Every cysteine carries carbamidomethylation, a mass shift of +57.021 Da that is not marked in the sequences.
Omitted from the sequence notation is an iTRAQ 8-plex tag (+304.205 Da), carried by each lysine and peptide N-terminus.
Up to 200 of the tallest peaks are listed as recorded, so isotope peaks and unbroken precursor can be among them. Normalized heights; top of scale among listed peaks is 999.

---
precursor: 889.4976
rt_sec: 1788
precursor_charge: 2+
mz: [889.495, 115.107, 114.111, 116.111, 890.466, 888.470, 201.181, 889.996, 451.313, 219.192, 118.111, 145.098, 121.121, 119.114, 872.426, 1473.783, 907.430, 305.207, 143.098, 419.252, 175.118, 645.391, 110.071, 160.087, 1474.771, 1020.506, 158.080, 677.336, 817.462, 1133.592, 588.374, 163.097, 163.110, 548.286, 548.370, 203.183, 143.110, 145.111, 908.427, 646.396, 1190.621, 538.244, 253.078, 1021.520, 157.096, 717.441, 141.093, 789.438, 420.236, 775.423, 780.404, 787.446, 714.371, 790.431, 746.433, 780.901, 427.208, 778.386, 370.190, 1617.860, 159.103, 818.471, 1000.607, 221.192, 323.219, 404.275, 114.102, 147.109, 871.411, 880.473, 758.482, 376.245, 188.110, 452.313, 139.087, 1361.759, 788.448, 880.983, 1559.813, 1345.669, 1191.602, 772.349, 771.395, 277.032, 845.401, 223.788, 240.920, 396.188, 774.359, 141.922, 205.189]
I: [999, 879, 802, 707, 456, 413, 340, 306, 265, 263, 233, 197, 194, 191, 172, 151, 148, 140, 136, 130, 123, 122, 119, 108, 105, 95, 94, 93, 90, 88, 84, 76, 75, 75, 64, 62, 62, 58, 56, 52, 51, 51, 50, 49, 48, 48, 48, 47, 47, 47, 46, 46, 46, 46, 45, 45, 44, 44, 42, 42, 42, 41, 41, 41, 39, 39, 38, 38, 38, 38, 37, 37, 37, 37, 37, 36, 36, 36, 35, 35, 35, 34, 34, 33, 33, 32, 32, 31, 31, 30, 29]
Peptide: NEETELLGHK
Reliability: very high, 99%
PTMs: only the fixed ones; Chemical formula: C63[13C]14H128N20[15N]2O25; Calculated monoisotopic mass: 1776.9831 Da
Peak labels: imm(H) at 110.071, reporter ion at 114.102, reporter ion at 114.111, reporter ion at 115.107, reporter ion at 116.111, reporter ion at 118.111, reporter ion at 119.114, reporter ion at 121.121, b1 at 419.252, y1 at 451.313, y1 isotope at 452.313, b2 at 548.286, y2 at 588.374, y3 at 645.391, y3 isotope at 646.396, b3 at 677.336, y4 at 758.482, b4 at 778.386, parent-H2O²⁺ at 880.473, parent-H2O²⁺ isotope at 880.983, parent²⁺ at 889.495, parent²⁺ isotope at 889.996, b5 at 907.430, b5 isotope at 908.427, y6 at 1000.607, b6 at 1020.506, b7 at 1133.592, b8 at 1190.621

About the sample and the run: The material is from Penaeus vannamei. The sample: material: hepatopancreas; treatment: white spot syndrome virus infection; time: 12 h post infection. enzyme=trypsin. What were the spectra measured on? Q Exactive HF.